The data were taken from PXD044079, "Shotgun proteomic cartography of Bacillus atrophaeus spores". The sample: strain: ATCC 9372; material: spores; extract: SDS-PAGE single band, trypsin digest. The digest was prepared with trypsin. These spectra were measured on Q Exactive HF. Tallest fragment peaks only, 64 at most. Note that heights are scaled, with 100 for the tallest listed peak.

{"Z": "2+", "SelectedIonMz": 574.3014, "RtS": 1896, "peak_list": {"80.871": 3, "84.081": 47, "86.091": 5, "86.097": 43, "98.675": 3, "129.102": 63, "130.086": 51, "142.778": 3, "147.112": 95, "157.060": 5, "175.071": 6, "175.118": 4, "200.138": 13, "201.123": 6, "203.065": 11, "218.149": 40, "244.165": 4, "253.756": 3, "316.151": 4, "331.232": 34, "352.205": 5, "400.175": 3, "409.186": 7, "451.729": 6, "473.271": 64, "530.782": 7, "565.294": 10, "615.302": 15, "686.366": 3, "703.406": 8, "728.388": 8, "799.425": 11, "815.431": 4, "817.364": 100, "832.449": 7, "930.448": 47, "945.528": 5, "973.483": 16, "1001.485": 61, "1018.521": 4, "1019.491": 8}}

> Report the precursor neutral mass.
Neutral mass: 1146.588 Da; formula: (m/z − 1.00728) × 2.

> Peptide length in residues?
The peptide is 10 residues long.

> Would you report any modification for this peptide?
No, nothing to report.

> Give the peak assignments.
147.112	y1 +K
218.149	y2 +A
331.232	y3 +L
703.406	y6 +RTD
352.205	y6²⁺
832.449	y7 +E
945.528	y8 +L
473.271	y8²⁺
530.782	y9²⁺ +D
203.065	b2 +SD
316.151	b3 +L
817.364	b7
409.186	b7²⁺
930.448	b8 +L
1001.485	b9 +A
129.102	y1-H2O
130.086	y1-NH3
200.138	y2-H2O
201.123	y2-NH3
175.071	a2
565.294	parent-H2O²⁺
84.081	Imm-K-NH3
86.097	Imm-L/I

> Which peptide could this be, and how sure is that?
SDLERTDLAK - confident

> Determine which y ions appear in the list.
y1, y2, y3, y6, y7, y8 and y9.

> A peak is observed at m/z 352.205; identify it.
m/z 352.205 is due to y6²⁺, that is, the last 6 residues (RTDLAK), charge 2+.